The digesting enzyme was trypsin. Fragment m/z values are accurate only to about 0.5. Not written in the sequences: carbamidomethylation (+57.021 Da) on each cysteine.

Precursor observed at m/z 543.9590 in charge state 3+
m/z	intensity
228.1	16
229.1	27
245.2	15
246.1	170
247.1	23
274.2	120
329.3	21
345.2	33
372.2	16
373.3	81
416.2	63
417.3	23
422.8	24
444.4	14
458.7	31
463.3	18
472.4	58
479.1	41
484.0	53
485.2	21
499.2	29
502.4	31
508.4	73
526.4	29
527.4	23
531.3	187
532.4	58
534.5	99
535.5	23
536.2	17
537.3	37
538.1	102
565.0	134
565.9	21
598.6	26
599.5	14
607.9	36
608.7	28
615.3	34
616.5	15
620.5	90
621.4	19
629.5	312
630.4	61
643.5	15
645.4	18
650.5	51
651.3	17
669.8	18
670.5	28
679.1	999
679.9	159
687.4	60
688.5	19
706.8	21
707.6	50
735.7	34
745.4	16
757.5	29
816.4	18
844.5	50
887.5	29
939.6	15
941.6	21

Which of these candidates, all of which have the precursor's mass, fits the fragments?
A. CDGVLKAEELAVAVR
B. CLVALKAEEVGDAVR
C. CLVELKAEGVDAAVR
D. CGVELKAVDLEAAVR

Selected: C, CLVELKAEGVDAAVR. A count of matched b and y ions gives 10 for A, 11 for B, 21 for C and 12 for D.

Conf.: 99%
Explained peaks: 416.2: y4 | 531.3: y5 | 687.4: y7 | 887.5: y9 | 508.4: y10²⁺ | 565.0: y11²⁺ | 629.5: y12²⁺ | 735.7: y14²⁺ | 373.3: b3 | 502.4: b4 | 615.3: b5 | 472.4: b8²⁺ | 607.9: b11²⁺ | 620.5: y12-H2O²⁺ | 246.1: a2 | 274.2: b2 or y2 | 679.1: y13²⁺ or b13²⁺ | 538.1: prec-H2O³⁺ | 417.3: y4 13C | 532.4: y5 13C | 616.5: b5 13C | 688.5: y7 13C